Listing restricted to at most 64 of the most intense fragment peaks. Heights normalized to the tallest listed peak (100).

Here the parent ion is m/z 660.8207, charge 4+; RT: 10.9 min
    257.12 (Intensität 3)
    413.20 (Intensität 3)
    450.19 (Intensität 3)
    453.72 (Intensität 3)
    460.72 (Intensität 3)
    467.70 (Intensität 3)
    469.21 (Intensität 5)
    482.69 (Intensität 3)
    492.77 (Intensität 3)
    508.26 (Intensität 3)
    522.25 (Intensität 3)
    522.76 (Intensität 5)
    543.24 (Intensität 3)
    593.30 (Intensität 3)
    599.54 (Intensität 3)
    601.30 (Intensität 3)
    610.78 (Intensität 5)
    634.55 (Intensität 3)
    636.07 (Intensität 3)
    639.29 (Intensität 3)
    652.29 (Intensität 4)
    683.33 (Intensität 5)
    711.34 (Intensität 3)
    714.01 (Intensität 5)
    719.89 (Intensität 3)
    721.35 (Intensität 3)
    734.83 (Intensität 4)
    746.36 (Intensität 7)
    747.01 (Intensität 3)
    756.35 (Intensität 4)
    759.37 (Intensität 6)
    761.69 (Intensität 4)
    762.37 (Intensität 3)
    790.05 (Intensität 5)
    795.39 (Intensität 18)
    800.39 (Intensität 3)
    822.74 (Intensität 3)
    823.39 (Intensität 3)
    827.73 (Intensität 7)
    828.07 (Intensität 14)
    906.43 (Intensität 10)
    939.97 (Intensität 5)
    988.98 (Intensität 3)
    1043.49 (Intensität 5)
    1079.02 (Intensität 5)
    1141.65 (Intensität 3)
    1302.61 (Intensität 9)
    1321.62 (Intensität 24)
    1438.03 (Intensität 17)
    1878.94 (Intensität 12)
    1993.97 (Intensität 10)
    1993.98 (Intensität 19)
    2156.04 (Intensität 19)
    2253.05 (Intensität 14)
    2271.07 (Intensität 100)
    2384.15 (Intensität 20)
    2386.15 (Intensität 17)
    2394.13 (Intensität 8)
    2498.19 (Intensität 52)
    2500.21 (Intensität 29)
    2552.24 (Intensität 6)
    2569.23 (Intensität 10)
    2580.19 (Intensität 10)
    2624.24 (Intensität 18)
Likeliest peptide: AANINYDTGTKTAYLHFNENVQR [confident, 99%]
Modified residues: none; Matched intensity: 56%; Cleavages seen: 15 of 22; Order not fixed by the main ion series: G9-K11, T12-A13, Y14-L15, N18-N20, V21-Q22
Peak identities: 257.12 (b3), 453.72 (y7 2+), 522.25 (y8 2+), 593.30 (y15 3+), 746.36 (y12 2+), 747.01 (b20 3+), 759.37 (y6), 795.39 (y20 3+), 822.74 (b22 3+), 906.43 (y7), 939.97 (y16 2+), 988.98 (y17-NH3 2+), 1043.49 (y8), 1079.02 (y18 2+), 1302.61 (y10-NH3), 1321.62 (b13), 1878.94 (y16), 1993.97 (y17), 2253.05 (y19-H2O), 2271.07 (y19), 2384.15 (y20), 2498.19 (y21), 2552.24 (y22-NH3), 2569.23 (y22)

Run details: Enzyme used for proteolysis: trypsin. Instrument and fragmentation method: timsTOF Pro, CID.